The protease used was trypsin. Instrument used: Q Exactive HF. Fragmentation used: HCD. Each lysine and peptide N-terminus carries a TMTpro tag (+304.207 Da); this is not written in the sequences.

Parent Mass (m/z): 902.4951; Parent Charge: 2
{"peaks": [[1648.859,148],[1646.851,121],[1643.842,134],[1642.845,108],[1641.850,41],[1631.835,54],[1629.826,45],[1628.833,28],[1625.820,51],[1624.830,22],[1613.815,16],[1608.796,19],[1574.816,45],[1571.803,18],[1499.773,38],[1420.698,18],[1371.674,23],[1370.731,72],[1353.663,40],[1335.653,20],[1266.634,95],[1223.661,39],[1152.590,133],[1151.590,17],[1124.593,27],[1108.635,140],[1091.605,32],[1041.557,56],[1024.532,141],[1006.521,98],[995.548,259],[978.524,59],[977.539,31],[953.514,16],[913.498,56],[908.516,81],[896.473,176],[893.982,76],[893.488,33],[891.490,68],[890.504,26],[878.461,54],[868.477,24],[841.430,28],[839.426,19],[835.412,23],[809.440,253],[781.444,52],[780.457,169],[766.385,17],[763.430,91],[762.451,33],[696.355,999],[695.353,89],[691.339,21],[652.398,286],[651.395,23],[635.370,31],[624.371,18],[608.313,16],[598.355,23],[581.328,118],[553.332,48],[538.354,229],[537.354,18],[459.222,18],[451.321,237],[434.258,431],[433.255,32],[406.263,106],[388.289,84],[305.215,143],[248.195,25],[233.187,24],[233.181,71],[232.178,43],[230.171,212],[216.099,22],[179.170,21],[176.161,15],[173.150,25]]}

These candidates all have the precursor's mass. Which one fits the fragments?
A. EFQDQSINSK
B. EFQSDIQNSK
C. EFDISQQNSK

Chosen: C (EFDISQQNSK).

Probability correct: 99%
Peak identities:
696.36: b3
434.26: b1
652.40: y3
995.55: y6
809.44: b4
451.32: y1
538.35: y2
896.47: b5
780.46: y4
305.22: whole tag
1024.53: b6
1108.64: y7
1152.59: b7
581.33: b2
406.26: a1
1006.52: b6-H2O
1266.63: b8
763.43: y4-NH3
908.52: y5
893.98: prec-NH3++
1370.73: y9
891.49: y5-NH3
978.52: y6-NH3
878.46: b5-H2O
781.44: a4
553.33: a2
1353.66: b9
1223.66: y8
762.45: y4-H2O
893.49: prec-H2O++
1091.61: y7-NH3
635.37: y3-NH3
977.54: y6-H2O
1124.59: a7
890.50: y5-H2O
868.48: a5
216.10: SQ internal
1335.65: b9-H2O